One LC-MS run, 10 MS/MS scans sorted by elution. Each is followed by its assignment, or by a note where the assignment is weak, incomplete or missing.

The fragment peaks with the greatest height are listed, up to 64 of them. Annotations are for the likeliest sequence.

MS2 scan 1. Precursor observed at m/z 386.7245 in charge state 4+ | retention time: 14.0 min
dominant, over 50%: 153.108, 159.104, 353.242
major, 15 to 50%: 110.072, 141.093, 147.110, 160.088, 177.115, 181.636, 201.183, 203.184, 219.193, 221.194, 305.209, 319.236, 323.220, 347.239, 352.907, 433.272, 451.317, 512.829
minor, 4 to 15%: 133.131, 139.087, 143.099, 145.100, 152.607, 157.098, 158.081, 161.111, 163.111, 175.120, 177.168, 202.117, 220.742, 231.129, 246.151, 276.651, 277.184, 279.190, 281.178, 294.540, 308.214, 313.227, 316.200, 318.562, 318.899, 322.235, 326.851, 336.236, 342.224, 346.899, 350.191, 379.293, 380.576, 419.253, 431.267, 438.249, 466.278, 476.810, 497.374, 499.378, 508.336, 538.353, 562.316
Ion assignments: immonium H 110.07; b3^2 350.19; b1 433.27; y1 451.32; y2 538.35; b2 562.32
Call: [iTRAQ8plex]-QEHIGHSK[iTRAQ8plex]
Match probability: 0.90
Mods: an iTRAQ 8-plex tag on the N-terminus and an iTRAQ 8-plex tag on K8; Elemental formula: C53[13C]14H110N20[15N]2O19; Explained intensity: 10%; Bonds covered: 5 of 7; Neutral mass: 1542.869 Da

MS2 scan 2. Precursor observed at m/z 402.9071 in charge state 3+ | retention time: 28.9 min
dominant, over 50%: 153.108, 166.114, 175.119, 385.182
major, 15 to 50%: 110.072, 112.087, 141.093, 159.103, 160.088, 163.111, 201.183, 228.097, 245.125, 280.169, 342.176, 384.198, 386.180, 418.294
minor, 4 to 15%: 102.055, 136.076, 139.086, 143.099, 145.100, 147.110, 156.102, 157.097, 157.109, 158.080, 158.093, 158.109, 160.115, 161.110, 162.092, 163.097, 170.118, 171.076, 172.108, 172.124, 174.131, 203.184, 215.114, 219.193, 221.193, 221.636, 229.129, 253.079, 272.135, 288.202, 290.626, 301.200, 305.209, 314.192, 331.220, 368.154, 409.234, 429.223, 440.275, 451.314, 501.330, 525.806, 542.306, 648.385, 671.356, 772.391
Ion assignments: immonium E 102.06; immonium R-NH3 112.09; y1-H2O 157.11; y1-NH3 158.09; y2^2 166.11; y1 175.12; y3-NH3^2 215.11; y4^2 280.17; y2-NH3 314.19; y2 331.22; b1 418.29; y3-NH3 429.22; b2-H2O 501.33; y4-NH3 542.31; b3 648.39; y6-NH3 772.39
Call: [iTRAQ8plex]-LTELDRR
Match probability: 0.90
Mods: an iTRAQ 8-plex tag on the N-terminus; Elemental formula: C44[13C]7H91N16[15N]O16; Explained intensity: 29%; Bonds covered: 4 of 6; Protein's organism: Penaeus vannamei; Neutral mass: 1205.699 Da

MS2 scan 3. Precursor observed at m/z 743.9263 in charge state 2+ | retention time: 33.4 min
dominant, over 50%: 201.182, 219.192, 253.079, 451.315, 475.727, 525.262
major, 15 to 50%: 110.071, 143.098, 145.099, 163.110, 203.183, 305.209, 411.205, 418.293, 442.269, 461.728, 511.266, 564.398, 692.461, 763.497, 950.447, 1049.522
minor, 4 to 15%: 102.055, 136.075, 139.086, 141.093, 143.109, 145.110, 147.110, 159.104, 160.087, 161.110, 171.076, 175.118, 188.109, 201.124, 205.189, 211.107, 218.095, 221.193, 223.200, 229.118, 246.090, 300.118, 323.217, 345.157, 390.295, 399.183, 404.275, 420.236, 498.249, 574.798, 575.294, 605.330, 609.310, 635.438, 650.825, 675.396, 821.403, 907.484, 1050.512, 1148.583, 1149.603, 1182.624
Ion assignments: immonium E 102.06; a1 390.30; b1 418.29; y1 451.32; b3 675.40; b5 907.48
Call: [iTRAQ8plex]-LEQMTEK[iTRAQ8plex]
Match probability: 0.90
Mods: an iTRAQ 8-plex tag on the N-terminus and an iTRAQ 8-plex tag on K7; Elemental formula: C50[13C]14H111N15[15N]2O20S; Explained intensity: 10%; Bonds covered: 4 of 6; Protein's organism: Penaeus vannamei; Neutral mass: 1485.838 Da
Likely interfering peptide: [iTRAQ8plex]-HYTDEVVSTEAGAIK[iTRAQ8plex] (3+, m/z 743.41): y3 635.44; y4 692.46; y5 763.50; b5 950.45; b6 1049.52; b7 1148.58

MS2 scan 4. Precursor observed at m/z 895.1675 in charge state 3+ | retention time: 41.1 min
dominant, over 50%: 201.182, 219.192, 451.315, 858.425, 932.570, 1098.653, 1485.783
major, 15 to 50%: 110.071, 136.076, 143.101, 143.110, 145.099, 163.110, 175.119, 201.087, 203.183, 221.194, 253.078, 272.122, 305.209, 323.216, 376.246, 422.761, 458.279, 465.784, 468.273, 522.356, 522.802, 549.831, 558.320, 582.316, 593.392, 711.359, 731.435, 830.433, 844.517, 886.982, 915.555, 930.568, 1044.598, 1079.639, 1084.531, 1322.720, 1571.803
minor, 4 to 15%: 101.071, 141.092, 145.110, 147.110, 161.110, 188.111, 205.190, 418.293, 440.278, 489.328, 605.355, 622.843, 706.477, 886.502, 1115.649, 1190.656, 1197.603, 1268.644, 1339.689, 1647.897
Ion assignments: immonium Q 101.07; y1 175.12; internal-AEA 272.12; b1 376.25; y5^2 465.78; b2 489.33; y7^2 549.83; y8-NH3^2 605.36; b4 731.44; b5 844.52; b6 915.56; y5 930.57; b7 1044.60; y7 1098.65; b8 1115.65
Call: [iTRAQ8plex]-ALNQLAEAEAAAQPAPEK[iTRAQ8plex]PR
Match probability: 0.99
Mods: an iTRAQ 8-plex tag on the N-terminus and an iTRAQ 8-plex tag on K18; Elemental formula: C103[13C]14H195N33[15N]2O36; Explained intensity: 22%; Bonds covered: 10 of 19; Protein's organism: Penaeus vannamei; Neutral mass: 2682.481 Da
Likely interfering peptide: [iTRAQ8plex]-YNEFPEIAAK[iTRAQ8plex] (2+, m/z 895.50): y1 451.32; y2 522.36; b2 582.32; y3 593.39; y4 706.48; b3 711.36; b4 858.43; y6 932.57; y7 1079.64; b6 1084.53; b7 1197.60; b8 1268.64; y9 1322.72; b9 1339.69

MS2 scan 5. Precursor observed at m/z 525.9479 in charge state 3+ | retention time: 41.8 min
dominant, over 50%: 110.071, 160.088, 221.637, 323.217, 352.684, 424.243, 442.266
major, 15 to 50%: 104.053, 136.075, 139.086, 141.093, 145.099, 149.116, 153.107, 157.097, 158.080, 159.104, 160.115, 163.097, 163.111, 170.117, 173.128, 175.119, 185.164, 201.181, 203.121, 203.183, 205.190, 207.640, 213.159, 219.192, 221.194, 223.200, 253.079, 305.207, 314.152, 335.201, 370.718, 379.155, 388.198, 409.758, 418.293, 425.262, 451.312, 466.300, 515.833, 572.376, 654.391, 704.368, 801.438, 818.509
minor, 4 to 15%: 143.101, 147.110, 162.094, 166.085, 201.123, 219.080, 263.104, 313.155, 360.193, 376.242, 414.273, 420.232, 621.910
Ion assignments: immonium H 110.07; y1 175.12; b1^2 221.64; b3^2 352.68; a1 414.27; y3 425.26; b1 442.27; b3 704.37
Call: [iTRAQ8plex]-HFDVSFNHLR
Match probability: 0.70
Next best: another sequence or form (prob. 0.30)
Neutral mass: 1574.822 Da

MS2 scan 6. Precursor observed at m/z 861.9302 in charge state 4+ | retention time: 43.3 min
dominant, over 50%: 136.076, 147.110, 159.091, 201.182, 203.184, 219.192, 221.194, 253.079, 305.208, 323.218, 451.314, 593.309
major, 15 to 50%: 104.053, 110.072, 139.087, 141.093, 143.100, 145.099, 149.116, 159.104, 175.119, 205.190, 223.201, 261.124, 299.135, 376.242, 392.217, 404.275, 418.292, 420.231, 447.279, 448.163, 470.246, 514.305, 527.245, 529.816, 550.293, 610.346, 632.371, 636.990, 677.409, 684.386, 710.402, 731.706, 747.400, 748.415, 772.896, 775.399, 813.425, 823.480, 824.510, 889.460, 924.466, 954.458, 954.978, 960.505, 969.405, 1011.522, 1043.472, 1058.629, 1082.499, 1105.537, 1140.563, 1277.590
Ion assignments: immonium M 104.05; immonium H 110.07; y1 175.12; y4 470.25; b9^3 550.29; b10^3 593.31; b11^3 636.99; y6 684.39; y7 813.43; b10^2 889.46; b11^2 954.98; b12^2 1011.52
Call: [iTRAQ8plex]-K[iTRAQ8plex]STDDHLENEMIFDSNFETLSHAR
Match probability: 0.90
Mods: an iTRAQ 8-plex tag on the N-terminus and an iTRAQ 8-plex tag on K1; Elemental formula: C134[13C]14H230N40[15N]2O50S; Explained intensity: 20%; Bonds covered: 8 of 23; Protein's organism: Penaeus vannamei; Neutral mass: 3443.692 Da

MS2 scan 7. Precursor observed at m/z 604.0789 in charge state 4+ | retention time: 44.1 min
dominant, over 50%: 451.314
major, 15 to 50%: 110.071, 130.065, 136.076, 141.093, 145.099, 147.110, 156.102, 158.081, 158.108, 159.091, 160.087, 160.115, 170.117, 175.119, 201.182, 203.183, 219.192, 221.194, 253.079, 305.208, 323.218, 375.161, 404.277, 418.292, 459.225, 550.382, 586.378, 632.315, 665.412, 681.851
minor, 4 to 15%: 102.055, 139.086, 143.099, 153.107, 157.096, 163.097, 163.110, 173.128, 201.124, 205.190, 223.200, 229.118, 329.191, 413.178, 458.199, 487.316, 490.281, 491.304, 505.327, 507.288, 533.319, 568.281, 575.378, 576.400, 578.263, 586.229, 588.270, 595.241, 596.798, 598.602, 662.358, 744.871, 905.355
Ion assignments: immonium H 110.07; immonium Y 136.08; immonium W 159.09; b1 418.29; y1 451.31; y2 550.38; b8^2 568.28; b9^2 596.80; b10^2 632.32; y3 665.41; b11^2 681.85
Call: [iTRAQ8plex]-LGTYDGHSGAVWSIDVK[iTRAQ8plex]
Match probability: 0.99
Mods: an iTRAQ 8-plex tag on the N-terminus and an iTRAQ 8-plex tag on K17; Elemental formula: C95[13C]14H169N27[15N]2O32; Explained intensity: 29%; Bonds covered: 8 of 16; Neutral mass: 2412.286 Da

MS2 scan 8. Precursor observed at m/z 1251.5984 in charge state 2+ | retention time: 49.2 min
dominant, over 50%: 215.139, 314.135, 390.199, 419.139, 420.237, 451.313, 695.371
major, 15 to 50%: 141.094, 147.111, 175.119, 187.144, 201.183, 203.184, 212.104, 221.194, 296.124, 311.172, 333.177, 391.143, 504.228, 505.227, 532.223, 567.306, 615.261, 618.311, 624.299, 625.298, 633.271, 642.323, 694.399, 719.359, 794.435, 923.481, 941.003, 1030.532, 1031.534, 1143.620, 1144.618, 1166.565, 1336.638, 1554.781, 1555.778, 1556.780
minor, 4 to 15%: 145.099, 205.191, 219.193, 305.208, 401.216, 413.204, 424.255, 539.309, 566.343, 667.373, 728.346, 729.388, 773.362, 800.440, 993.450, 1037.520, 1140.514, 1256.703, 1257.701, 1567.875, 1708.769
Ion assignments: y1 175.12; internal-SPE-H2O 296.12; internal-SPE 314.14; y3 401.22; b1 420.24; a2 539.31; b2 567.31; y6-NH3 625.30; y6 642.32; a3 667.37; b3 695.37; y7 773.36; b4 794.44; b5 923.48; y9 993.45; b6 1037.52; y10 1140.51; b7 1166.57; y12 1336.64; y15 1708.77
Call: [iTRAQ8plex]-DFQVENEPVFGYMPGSPER
Match probability: 0.99
Mods: an iTRAQ 8-plex tag on the N-terminus; Elemental formula: C105[13C]7H164N27[15N]O35S; Explained intensity: 29%; Bonds covered: 13 of 18; Protein's organism: Penaeus vannamei; Neutral mass: 2501.182 Da

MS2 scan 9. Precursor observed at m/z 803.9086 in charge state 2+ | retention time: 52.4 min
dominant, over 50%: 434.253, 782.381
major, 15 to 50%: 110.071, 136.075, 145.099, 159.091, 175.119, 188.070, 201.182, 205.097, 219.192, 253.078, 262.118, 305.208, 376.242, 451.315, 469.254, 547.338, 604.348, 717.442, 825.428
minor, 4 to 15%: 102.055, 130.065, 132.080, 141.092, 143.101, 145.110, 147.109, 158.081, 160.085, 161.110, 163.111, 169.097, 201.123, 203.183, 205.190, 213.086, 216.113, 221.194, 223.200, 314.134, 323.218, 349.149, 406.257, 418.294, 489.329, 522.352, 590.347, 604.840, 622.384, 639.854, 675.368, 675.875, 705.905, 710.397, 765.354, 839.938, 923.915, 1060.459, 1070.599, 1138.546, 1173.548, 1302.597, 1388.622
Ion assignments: immonium E 102.06; immonium Y 136.08; y1 175.12; internal-DPT 314.13; a1 406.26; b1 434.25; y3 469.25; b2 547.34; b3 710.40; y6-NH3 765.35; y6 782.38; b4 825.43; y8 1060.46; b7 1138.55; y9 1173.55
Call: [iTRAQ8plex]-ELYDPTDFFR
Match probability: 0.99
Mods: an iTRAQ 8-plex tag on the N-terminus; Elemental formula: C68[13C]7H107N16[15N]O22; Explained intensity: 35%; Bonds covered: 6 of 9; Protein's organism: Penaeus vannamei; Neutral mass: 1605.803 Da

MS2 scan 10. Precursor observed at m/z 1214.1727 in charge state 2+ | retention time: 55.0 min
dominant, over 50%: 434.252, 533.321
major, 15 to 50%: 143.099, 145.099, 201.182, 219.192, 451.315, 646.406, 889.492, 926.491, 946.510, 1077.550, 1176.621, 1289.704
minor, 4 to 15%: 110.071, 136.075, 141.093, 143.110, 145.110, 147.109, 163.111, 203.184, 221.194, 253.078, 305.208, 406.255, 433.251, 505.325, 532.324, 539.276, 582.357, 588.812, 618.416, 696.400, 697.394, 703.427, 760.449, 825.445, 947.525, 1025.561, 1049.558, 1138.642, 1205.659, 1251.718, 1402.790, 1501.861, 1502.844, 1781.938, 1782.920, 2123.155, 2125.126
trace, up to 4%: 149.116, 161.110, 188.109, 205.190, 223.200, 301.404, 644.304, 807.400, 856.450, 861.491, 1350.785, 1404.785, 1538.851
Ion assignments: a1 406.26; b1 434.25; y1 451.32; a2 505.33; b2 533.32; y2 582.36; a3 618.42; b3 646.41; y3 696.40; b4 703.43; b5 760.45; y4 825.45; a6 861.49; b6 889.49; y5 926.49; b7 946.51; y6 1025.56; a8 1049.56; b8 1077.55; y7 1138.64; b9 1176.62; prec-NH3^2 1205.66; y8 1251.72; b10 1289.70; y9 1350.79; b11 1402.79; b12 1501.86; y11 1538.85; y14 1781.94
Call: [iTRAQ8plex]-EVLGGEGMVILVTENMK[iTRAQ8plex]
Match probability: 0.99
Mods: an iTRAQ 8-plex tag on the N-terminus and an iTRAQ 8-plex tag on K17; Elemental formula: C92[13C]14H183N25[15N]2O32S2; Explained intensity: 65%; Bonds covered: 16 of 16; Neutral mass: 2426.331 Da

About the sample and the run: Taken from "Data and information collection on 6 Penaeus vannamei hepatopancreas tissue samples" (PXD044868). Sample: Penaeus vannamei. Recorded for this sample: material: hepatopancreas; treatment: white spot syndrome virus infection; time: 12 h post infection. Protein cleavage by trypsin. The spectra were recorded on Q Exactive HF.